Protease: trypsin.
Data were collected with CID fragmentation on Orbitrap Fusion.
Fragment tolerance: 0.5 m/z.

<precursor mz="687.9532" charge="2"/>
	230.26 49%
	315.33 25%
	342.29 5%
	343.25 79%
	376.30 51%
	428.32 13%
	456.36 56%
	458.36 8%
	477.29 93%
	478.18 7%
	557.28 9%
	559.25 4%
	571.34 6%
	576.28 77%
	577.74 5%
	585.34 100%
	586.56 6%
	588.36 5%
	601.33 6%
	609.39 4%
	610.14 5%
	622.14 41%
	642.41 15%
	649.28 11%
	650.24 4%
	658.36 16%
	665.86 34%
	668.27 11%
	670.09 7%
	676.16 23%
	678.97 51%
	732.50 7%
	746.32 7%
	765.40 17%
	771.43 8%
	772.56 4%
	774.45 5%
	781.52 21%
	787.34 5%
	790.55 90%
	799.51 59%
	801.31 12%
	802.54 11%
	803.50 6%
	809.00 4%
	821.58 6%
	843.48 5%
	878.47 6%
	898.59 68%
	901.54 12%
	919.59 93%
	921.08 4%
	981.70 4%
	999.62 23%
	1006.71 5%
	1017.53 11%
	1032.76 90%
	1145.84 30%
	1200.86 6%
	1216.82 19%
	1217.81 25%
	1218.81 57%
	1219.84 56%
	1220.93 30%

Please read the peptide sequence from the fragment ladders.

The precursor is at m/z 687.9532, its charge is 2+, and its neutral mass is 1373.892 Da.

For the y series, read from the C-terminus and start from water plus a proton (19.018):
y1 376.30: +357.28 = K(+229.16)
y2 477.29: +100.99 = T
y3 576.28: +98.99 = V
y5 790.55: +214.27 = a gap that may be D + V, or L/I + T (this step gives no order)
y6 919.59: +129.04 = E
y7 1032.76: +113.17 = L/I
Mass difference, last y ion to MH+: 342.14 = L/I with the terminal +229.16

b series | from N-terminus | start H+ (1.007):
b1 343.25: +342.24 = L/I with the terminal +229.16
b2 456.36: +113.11 = L/I
b3 585.34: +128.98 = E
b5 799.51: +214.17 = a gap that may be D + V, or L/I + T (this step gives no order)
b6 898.59: +99.08 = V
b7 999.62: +101.03 = T
From the final b ion to the whole peptide (MH+ minus water): 357.27 = K(+229.16)

Result: (+229.16)-LLE{214.17}VTK(+229.16), incomplete where a mass is shown. Leu and Ile weigh the same, so both are written L.

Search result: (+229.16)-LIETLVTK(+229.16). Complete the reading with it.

The gap of 214.17 is TL, calculated 214.132.
Total: 1373.890 Da calculated, 1373.892 Da from the precursor.

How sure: 99%
Labelled peaks: b3 585.34, y2 477.29, y6 919.59, y5 790.55, y7 1032.76, b1 343.25, y3 576.28, b6 898.59, b5 799.51, b2 456.36, precursor-18^2 678.97, y1 376.30, a1 315.33, b7 999.62, b5-18 781.52, a2 428.32, y6-18 901.54, a3 557.28, a5 771.43, y2 M+1 478.18, b7-18 981.70